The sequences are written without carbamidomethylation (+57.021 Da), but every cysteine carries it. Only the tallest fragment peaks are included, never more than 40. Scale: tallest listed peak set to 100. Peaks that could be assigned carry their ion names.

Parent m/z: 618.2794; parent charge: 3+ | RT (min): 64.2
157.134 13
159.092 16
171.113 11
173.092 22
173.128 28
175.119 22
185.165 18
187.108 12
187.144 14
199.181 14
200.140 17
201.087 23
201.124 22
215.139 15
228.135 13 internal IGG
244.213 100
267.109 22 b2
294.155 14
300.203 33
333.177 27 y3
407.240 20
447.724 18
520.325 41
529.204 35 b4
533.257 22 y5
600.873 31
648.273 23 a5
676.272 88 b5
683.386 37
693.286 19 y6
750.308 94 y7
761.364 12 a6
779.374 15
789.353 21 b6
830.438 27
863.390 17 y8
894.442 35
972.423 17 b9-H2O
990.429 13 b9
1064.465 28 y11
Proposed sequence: HEFDFIGGSLGCAEGEK
Conf.: 99%
Monoisotopic mass: 1851.8098 Da
Precursor mass error: +3.6 ppm
Share of listed intensity explained: 42%
Bond coverage: 9 of 16
Source protein: acetyl-CoA carboxytransferase (EHI_082530, C4M6A4)
Residues: 60-76
Organism: Entamoeba histolytica
Order not fixed by the main ion series: H1-E2, F3-D4, G7-S9, A13-E14, G15-K17
Likely also present: HGVIIYM[Oxidation]EPQDFLM[Oxidation]K/3 at m/z 618.30, with 294.155: b3 | 407.240: b4 | 520.325: b5 | 683.386: b6 | 894.442: y7

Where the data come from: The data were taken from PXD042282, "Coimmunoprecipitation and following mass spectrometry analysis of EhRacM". Organism: Entamoeba histolytica HM-1:IMSS. DSP crosslinking, anti-HA agarose immunoprecipitation, HA-peptide elution; SP3 cleanup, reduction/alkylation, on-bead trypsin digestion; nanoLC C18 reverse-phase, Orbitrap Fusion Lumos DDA with HCD; Mascot/Scaffold search. The sample: strain: HM-1:IMSS; material: trophozoites; genotype: HA-EhRacM overexpression; treatment: DSP crosslinking; medium: BIS medium; extract: anti-HA co-immunoprecipitation eluate. The digest was prepared with trypsin. The mass spectrometer was Orbitrap Fusion Lumos.